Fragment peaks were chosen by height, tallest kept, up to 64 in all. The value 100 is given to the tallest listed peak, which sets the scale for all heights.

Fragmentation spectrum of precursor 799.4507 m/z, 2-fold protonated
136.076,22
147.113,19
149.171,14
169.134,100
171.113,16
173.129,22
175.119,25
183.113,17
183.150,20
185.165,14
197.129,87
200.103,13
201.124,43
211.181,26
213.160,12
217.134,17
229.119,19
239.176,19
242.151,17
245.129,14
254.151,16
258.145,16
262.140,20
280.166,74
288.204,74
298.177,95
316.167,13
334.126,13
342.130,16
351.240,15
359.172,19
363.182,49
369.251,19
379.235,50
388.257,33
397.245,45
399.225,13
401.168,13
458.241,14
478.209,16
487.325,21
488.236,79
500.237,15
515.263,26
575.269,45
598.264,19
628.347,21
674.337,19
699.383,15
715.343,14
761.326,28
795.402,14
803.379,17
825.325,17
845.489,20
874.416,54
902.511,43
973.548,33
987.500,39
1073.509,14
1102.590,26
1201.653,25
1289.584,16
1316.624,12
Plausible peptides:
* PVTVVEAGPNFVLQK - near certain, 99%
PTMs: none
Formula: C74H120N18O21
Calculated monoisotopic mass: 1596.8875 Da
Precursor mass error: -0.4 ppm
Bond coverage: 10 of 14
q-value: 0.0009
Taxon: Fusobacterium nucleatum
Neutral mass: 1596.887 Da
Specificity: one end was not made by the enzyme
Peak identities: 147.113 -> y1 | 169.134 -> a2 | 197.129 -> b2 | 258.145 -> y2-NH3 | 280.166 -> b3-H2O | 298.177 -> b3 | 359.172 -> PNF internal | 369.251 -> a4 | 379.235 -> b4-H2O | 388.257 -> y3 | 397.245 -> b4 | 399.225 -> VVEA internal | 458.241 -> PNFV internal | 487.325 -> y4 | 699.383 -> PNFVLQ internal | 845.489 -> y7 | 902.511 -> y8 | 973.548 -> y9 | 1102.590 -> y10 | 1201.653 -> y11

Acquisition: Sample: Fusobacterium nucleatum subsp. nucleatum ATCC 23726. Conditions of this sample: strain: ATCC 23726; material: cells; genome: NZ_CP028109.1. Proteins were proteolysed with trypsin. The instrument was Orbitrap Fusion, and the fragmentation method was HCD.